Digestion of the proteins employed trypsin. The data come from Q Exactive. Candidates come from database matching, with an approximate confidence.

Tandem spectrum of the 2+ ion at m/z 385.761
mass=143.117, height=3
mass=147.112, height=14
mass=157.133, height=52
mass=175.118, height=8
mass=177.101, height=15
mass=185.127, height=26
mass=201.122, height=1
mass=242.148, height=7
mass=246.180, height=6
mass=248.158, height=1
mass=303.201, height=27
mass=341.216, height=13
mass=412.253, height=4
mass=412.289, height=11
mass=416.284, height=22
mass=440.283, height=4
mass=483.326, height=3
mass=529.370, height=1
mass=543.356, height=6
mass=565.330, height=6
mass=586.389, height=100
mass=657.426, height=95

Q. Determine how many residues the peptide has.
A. It has 8 residues.

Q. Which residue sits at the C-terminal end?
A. That is lysine (K).

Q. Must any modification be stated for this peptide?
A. None to report.

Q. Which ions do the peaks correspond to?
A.
y1+ +K 147.112
y2+ +V 246.180
y3+ +G 303.201
y4+ +L 416.284
y5+ +L 529.370
y6+ +G 586.389
y7+ +A 657.426
b2+ +LA 185.127
b3+ +G 242.148
a2+ 157.133
int(GLLG) 341.216

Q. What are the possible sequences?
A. LAGLLGVK
Confidence: very strong

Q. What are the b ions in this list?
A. b2 and b3.